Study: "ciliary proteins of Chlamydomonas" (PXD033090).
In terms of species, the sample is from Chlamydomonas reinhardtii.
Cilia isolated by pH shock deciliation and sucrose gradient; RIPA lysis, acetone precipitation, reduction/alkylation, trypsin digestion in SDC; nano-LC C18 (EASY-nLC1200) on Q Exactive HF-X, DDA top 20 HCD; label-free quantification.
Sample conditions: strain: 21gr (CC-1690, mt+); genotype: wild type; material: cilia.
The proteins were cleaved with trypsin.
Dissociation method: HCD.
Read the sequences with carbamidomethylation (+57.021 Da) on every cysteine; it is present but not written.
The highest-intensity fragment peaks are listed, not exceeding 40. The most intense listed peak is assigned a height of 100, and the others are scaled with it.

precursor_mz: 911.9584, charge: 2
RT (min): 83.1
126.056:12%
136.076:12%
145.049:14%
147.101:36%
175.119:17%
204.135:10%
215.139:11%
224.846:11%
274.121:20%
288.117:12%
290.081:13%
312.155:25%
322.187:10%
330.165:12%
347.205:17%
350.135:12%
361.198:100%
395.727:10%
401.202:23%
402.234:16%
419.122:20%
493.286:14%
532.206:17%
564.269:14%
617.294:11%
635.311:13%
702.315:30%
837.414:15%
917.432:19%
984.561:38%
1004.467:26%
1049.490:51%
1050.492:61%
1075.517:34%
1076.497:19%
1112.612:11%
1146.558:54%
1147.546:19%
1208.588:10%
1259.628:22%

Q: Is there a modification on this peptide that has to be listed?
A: Negative.

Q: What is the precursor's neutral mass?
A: 1821.902 Da = 2 × (m/z − 1.00728).

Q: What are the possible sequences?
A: LTDAYLAASSKPEDWR (prob. 0.99)

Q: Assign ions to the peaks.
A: 361.198 y2, 1146.558 y10, 1075.517 y9, 702.315 y5, 1004.467 y8, 312.155 b3-H2O, 401.202 b4, 1259.628 y11, 917.432 y7, 175.119 y1, 564.269 b5, 136.076 imm(Y), 288.117 int(TDA), 330.165 b3, 350.135 int(DAY), 215.139 b2
Likely co-fragmented peptide: ICEELQPDTTSPEFR/2 at m/z 911.42, with 274.121 b2, 322.187 y2, 532.206 b4, 635.311 y5, 837.414 y7, 1049.490 y9